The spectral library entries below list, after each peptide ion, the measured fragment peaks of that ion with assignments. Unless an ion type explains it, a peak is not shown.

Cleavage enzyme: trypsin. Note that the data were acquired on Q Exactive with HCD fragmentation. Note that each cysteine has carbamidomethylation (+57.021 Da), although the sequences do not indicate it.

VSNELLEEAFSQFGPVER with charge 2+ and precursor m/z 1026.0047
mass=102.056;height=396 = E immonium
mass=120.081;height=561 = F immonium
mass=175.119;height=929 = y(1)
mass=331.125;height=503 = SNE internal
mass=357.179;height=452 = NEL internal
mass=430.194;height=577 = b(4)
mass=444.210;height=527 = SNEL internal
mass=500.286;height=493 = y(4)
mass=543.278;height=378 = b(5)
mass=557.308;height=1000 = y(5)
mass=704.376;height=622 = y(6)
mass=832.433;height=350 = y(7)
mass=919.466;height=856 = y(8)
mass=1066.534;height=832 = y(9)
mass=1137.572;height=775 = y(10)
mass=1266.618;height=710 = y(11)
mass=1395.659;height=939 = y(12)
mass=1508.742;height=697 = y(13)
Conf.: high

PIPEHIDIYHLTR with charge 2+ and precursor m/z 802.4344
mass=110.072;height=168 = H immonium
mass=136.076;height=401 = Y immonium
mass=175.119;height=165 = y(1)
mass=183.150;height=356 = a(2)
mass=201.124;height=137 = ID-CO internal
mass=211.145;height=186 = b(2)
mass=227.103;height=62 = PE internal
mass=229.119;height=108 = ID internal
mass=251.149;height=57 = HI internal
mass=340.190;height=53 = IPE internal
mass=364.162;height=164 = PEH internal
mass=389.254;height=44 = y(3)
mass=392.185;height=81 = DIY internal
mass=477.247;height=73 = IPEH internal
mass=526.313;height=79 = y(4)
mass=584.319;height=368 = y(9)++
mass=592.273;height=95 = PEHID internal
mass=648.839;height=66 = y(10)++
mass=688.367;height=52 = y(11)-H2O++
mass=689.381;height=127 = y(5)
mass=697.366;height=1000 = y(11)++
mass=705.358;height=45 = PEHIDI internal
mass=753.912;height=60 = y(12)++
mass=754.416;height=61 = y(12)++ iso1
mass=917.486;height=326 = y(7)
mass=1030.569;height=213 = y(8)
mass=1167.630;height=111 = y(9)
mass=1296.676;height=48 = y(10)
mass=1393.726;height=268 = y(11)
Conf.: high